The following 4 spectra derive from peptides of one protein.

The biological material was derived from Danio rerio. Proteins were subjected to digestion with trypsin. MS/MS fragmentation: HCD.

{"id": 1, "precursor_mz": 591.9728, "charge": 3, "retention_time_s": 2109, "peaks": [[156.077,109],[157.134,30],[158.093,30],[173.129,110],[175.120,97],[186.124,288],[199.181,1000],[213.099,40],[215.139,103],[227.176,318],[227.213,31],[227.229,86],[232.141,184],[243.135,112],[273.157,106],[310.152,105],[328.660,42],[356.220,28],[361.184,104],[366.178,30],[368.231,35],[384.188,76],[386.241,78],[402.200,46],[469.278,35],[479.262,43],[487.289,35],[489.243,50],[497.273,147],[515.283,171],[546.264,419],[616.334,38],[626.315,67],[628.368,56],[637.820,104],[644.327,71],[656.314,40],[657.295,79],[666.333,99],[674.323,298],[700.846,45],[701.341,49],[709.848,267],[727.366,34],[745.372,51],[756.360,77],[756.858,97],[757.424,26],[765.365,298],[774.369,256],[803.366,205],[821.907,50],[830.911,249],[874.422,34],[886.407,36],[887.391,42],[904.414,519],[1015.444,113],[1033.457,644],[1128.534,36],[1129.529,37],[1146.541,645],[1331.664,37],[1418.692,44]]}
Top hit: ILESGKLETEQGQEGR [0.99]
Interpreted peaks: 199.181 a2, 1146.541 y10, 1033.457 y9, 904.414 y8, 546.264 y5, 227.176 b2, 674.323 y6, 765.365 y14-H2O(2+), 186.124 int(GK), 709.848 y13(2+), 774.369 y14(2+), 830.911 y15(2+), 803.366 y7, 232.141 y2, 1015.444 y9-H2O, 243.135 int(LE), 273.157 int(SGK), 637.820 y11(2+), 361.184 y3, 215.139 int(LE-CO), 666.333 y12(2+), 175.120 y1, 657.295 y6-NH3, 386.241 int(SGKL), 628.368 b6, 821.907 y15-H2O(2+), 489.243 y4, 701.341 y13-NH3(2+), 402.200 int(ESGK), 700.846 y13-H2O(2+), 1418.692 y13, 887.391 y8-NH3, 328.660 y6-H2O(2+), 656.314 y6-H2O, 1129.529 y10-H2O+i, 1331.664 y12, 1128.534 y10-H2O, 886.407 y8-H2O, 158.093 y1-NH3, 356.220 b3

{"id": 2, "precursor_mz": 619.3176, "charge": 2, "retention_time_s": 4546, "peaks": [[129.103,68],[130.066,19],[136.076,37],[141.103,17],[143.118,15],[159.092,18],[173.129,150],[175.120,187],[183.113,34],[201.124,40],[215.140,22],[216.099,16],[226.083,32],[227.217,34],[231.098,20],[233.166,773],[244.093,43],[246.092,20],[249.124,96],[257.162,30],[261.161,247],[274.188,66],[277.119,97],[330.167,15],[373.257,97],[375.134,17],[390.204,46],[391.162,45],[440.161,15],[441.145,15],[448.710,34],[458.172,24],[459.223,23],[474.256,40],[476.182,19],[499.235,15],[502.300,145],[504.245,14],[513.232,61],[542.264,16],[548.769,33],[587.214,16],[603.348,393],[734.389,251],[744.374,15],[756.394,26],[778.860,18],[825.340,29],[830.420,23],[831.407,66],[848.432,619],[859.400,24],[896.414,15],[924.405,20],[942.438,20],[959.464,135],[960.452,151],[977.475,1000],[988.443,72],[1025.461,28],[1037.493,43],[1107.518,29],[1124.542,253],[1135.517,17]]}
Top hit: LFENMTEVVR [0.99]
Interpreted peaks: 977.475 y8, 233.166 a2, 848.432 y7, 603.348 y5, 1124.542 y9, 734.389 y6, 261.161 b2, 175.120 y1, 960.452 y8-NH3, 502.300 y4, 959.464 y8-H2O, 373.257 y3, 277.119 int(FE), 249.124 int(FE-CO), 274.188 y2, 831.407 y7-NH3, 390.204 b3, 391.162 int(FEN), 244.093 int(EN), 226.083 int(EN-H2O), 257.162 y2-NH3, 1107.518 y9-NH3, 830.420 y7-H2O, 231.098 int(TE), 246.092 int(NM), 476.182 int(ENMT), 375.134 int(ENM), 216.099 int(EN-CO), 330.167 int(TEV), 504.245 b4

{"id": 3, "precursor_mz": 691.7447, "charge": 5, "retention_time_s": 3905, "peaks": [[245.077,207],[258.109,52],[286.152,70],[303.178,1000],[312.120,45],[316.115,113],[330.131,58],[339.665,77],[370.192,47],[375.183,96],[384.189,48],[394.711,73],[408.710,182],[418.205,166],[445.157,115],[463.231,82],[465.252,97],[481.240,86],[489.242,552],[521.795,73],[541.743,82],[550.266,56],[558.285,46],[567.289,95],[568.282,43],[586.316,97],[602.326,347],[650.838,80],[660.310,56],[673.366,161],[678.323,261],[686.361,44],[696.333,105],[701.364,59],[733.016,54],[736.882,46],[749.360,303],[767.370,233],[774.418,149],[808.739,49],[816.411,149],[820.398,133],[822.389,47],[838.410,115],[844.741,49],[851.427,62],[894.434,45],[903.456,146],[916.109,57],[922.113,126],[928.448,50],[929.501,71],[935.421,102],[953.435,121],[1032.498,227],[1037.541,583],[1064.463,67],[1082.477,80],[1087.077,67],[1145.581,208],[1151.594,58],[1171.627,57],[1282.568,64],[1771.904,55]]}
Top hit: ETLHSQAADEAEVPQERPAHILEETAIADQR [0.99]
Interpreted peaks: 303.178 y2, 1037.541 y18(2+), 489.242 y4, 602.326 y5, 749.360 b7-H2O, 678.323 b6-H2O, 767.370 b7, 1032.498 y9, 1145.581 y10, 245.077 int(DE), 418.205 y3, 673.366 y6, 774.418 y7, 903.456 y8, 820.398 b8-H2O, 953.435 b9, 838.410 b8, 445.157 int(DEAE), 316.115 int(ADE), 696.333 b6, 935.421 b9-H2O, 375.183 b7-H2O(2+), 481.240 b4, 541.743 b10(2+), 463.231 b4-H2O, 1082.477 b10, 339.665 b6-H2O(2+), 286.152 y2-NH3, 1087.077 y19(2+), 1064.463 b10-H2O, 1282.568 b12, 851.427 b23(3+), 1151.594 y20(2+), 330.131 int(EAE), 550.266 b5-H2O, 733.016 b20(3+), 258.109 int(QE), 384.189 b7(2+), 894.434 b24(3+), 312.120 int(EAE-H2O)

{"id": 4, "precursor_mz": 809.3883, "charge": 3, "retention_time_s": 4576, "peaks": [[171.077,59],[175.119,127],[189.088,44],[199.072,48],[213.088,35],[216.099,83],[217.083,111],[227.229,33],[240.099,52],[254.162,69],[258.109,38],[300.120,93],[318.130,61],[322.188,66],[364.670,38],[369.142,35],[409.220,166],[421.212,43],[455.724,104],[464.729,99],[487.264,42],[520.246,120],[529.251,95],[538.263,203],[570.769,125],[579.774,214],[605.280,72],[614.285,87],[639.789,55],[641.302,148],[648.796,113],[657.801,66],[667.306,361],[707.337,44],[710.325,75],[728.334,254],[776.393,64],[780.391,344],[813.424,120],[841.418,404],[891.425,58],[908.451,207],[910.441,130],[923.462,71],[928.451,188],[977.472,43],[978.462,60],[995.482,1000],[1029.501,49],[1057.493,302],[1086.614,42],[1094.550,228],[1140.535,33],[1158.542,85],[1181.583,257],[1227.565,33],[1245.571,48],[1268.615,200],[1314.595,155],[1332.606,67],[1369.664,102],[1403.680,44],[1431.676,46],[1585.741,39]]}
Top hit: RPGAGSDSISETSSVSQLEESFR [0.99]
Interpreted peaks: 995.482 y8, 841.418 b9, 667.306 y5, 780.391 y6, 1057.493 b11, 1181.583 y10, 728.334 b8, 1094.550 y9, 579.774 b12(2+), 908.451 y7, 538.263 y4, 1268.615 y11, 928.451 b10, 409.220 y3, 1314.595 b14-H2O, 641.302 b7, 910.441 b10-H2O, 175.119 y1, 570.769 b12-H2O(2+), 813.424 a9, 217.083 int(SE), 455.724 b10-H2O(2+), 1369.664 y12, 464.729 b10(2+), 529.251 b11(2+), 300.120 int(SET-H2O), 614.285 b13-H2O(2+), 1158.542 b12, 216.099 int(SQ), 710.325 b8-H2O, 254.162 b2, 1332.606 b14, 657.801 b14-H2O(2+), 322.188 y2, 318.130 int(SET), 978.462 y8-NH3, 171.077 int(TS-H2O), 891.425 y7-NH3, 1029.501 a11, 199.072 int(SE-H2O), 1245.571 b13, 1431.676 b15, 189.088 int(TS), 1403.680 a15, 707.337 b15-H2O(2+), 421.212 b9(2+), 977.472 y8-H2O, 1585.741 y14, 364.670 b8(2+), 1140.535 b12-H2O, 1227.565 b13-H2O

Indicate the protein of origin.
Pyridoxal-dependent decarboxylase domain-containing protein 1 (pdxdc1, Q66HY8).

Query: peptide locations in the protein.
ILESGKLETEQGQEGR (11-26), LFENMTEVVR (582-591), RPGAGSDSISETSSVSQLEESFR (684-706), ETLHSQAADEAEVPQERPAHILEETAIADQR (707-737).

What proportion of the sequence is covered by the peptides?
11% coverage, from 80 of 751 residues.